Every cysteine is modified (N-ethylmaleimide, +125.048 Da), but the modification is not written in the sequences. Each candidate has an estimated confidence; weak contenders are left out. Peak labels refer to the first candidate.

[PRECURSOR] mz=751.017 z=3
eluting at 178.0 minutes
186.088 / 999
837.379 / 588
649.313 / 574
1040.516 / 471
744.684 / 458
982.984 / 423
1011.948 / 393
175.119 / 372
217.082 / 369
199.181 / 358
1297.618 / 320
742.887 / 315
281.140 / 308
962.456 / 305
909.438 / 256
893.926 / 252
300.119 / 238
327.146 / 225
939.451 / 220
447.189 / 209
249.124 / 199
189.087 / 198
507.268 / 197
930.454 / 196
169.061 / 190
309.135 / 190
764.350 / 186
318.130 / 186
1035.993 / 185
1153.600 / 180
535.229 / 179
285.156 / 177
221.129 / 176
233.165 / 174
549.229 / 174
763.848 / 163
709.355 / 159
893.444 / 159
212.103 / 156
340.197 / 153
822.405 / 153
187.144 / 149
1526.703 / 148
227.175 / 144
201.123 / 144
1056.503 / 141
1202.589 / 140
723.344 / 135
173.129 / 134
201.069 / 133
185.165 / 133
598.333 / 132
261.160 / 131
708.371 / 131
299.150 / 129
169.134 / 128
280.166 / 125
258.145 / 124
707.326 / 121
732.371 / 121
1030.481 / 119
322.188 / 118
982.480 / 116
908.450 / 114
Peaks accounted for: 175.119 [y1], 939.451 [y8], 1297.618 [y11], 649.313 [y11(2+)], 763.848 [y13(2+)], 837.379 [y14(2+)], 893.926 [y15(2+)], 217.082 [b2], 318.130 [b3], 300.119 [b3-H2O], 447.189 [b4-H2O], 189.087 [a2], 764.350 [y13(2+) isotope]
Peptide candidates: {"SETFIFNDPNFSFGESEKR": "probable, 90%"}
PTMs: none | Elemental formula: C101H143N25O34 | Explained intensity: 27% | Backbone bonds with an ion: 8 of 18 | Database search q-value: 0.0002

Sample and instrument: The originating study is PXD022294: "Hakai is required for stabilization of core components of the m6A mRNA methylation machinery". Organism(s): Drosophila melanogaster. Proteolysis was carried out with trypsin. The peptide ions were fragmented by HCD; the mass spectrometer was Q Exactive Plus.